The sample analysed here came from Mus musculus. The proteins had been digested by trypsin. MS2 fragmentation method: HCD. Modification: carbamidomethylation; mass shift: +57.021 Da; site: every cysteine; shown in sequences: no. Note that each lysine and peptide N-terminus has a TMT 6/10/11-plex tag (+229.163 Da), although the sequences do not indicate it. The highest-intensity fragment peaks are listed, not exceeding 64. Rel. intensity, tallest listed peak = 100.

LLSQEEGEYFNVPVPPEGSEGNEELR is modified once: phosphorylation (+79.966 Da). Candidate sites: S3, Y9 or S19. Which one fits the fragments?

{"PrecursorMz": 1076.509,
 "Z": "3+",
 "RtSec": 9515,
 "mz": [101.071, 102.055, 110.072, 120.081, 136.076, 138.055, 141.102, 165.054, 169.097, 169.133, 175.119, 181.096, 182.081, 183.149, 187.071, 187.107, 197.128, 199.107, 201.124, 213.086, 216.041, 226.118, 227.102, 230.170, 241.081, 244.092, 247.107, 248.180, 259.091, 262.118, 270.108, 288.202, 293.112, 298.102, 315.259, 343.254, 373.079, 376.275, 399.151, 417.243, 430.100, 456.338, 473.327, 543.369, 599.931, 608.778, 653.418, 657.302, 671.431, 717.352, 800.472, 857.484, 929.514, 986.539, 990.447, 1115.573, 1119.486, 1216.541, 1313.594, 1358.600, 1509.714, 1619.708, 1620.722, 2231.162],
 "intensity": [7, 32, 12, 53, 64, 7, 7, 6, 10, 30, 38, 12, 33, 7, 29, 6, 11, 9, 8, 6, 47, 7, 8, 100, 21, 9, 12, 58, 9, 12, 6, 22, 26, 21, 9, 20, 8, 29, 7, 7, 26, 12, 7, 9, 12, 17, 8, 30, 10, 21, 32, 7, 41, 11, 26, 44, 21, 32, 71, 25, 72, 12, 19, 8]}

There is a fit between b5+ at 800.472, b6+ at 929.514 and b8+ at 1115.573 and Y9, and none between b5+ at 800.472, b6+ at 929.514 and b8+ at 1115.573 and S3. Take y11+ at 1216.541, y12+ at 1313.594 and y14+ at 1509.714: this evidence fits Y9 and not S19. Localized to Y9: LLSQEEGEY[Phospho]FNVPVPPEGSEGNEELR.

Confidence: 0.99
Assignments: 175.119 = y1+, 288.202 = y2+, 417.243 = y3+, 717.352 = y6+, 990.447 = y9+, 1119.486 = y10+, 1216.541 = y11+, 608.778 = y11++, 1313.594 = y12+, 657.302 = y12++, 1509.714 = y14+, 343.254 = b1+, 456.338 = b2+, 543.369 = b3+, 671.431 = b4+, 800.472 = b5+, 929.514 = b6+, 986.539 = b7+, 1115.573 = b8+, 1358.600 = b9+, 1619.708 = b11+, 653.418 = b4-H2O+, 315.259 = a1+, 169.133 = internal VP-CO, 187.071 = internal EG, 197.128 = internal VP, 199.107 = internal PE-CO, 201.124 = internal LS, 227.102 = internal PE, 241.081 = internal EE-H2O, 244.092 = internal NE, 259.091 = internal EE, 262.118 = internal FN, 373.079 = internal EY[Phospho], 430.100 = internal GEY[Phospho], 101.071 = immonium Q, 102.055 = immonium E, 120.081 = immonium F, 136.076 = immonium Y, 216.041 = immonium Y(ph), 230.170 = cleaved tag, 1620.722 = b11+ isotope